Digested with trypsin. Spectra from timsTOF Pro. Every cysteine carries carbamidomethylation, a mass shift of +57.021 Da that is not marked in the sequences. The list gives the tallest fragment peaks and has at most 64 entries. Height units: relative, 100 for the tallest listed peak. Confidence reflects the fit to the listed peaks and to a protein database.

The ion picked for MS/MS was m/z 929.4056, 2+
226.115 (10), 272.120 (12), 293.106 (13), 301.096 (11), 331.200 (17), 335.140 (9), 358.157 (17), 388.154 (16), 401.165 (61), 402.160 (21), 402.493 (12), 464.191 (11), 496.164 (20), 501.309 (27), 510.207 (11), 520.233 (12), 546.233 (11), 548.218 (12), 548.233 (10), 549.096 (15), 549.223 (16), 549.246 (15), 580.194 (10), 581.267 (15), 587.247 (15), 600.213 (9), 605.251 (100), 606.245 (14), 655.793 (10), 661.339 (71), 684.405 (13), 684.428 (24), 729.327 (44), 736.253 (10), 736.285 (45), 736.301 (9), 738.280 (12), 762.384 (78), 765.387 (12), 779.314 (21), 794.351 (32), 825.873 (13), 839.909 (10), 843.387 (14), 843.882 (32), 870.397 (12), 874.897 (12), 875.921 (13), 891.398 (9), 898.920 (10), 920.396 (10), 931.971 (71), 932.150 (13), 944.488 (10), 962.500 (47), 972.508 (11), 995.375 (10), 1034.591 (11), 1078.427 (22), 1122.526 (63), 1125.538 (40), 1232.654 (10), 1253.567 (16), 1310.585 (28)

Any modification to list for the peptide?
The answer is yes: carbamylation on the N-terminus.

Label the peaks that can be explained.
331.200: y3
501.309: y5
661.339: y6
762.384: y7
962.500: y9
1122.526: y10
1253.567: y11
1310.585: y12
655.793: y12++
729.327: y13++
843.387: y15++
272.120: b2
401.165: b3
548.233: b4
605.251: b5
736.285: b6
944.488: y9-H2O
587.247: b5-H2O
1078.427: b9-H2O
520.233: a4
920.396: p-H2O++
496.164: int(FGMC)

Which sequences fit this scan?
{"[+43.0058]-EVEFGMCTVTCGIGVR": "probable"}

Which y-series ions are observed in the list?
y3, y5, y6, y7, y9, y10, y11, y12, y13 and y15.

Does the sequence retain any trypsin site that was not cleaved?
Zero missed sites.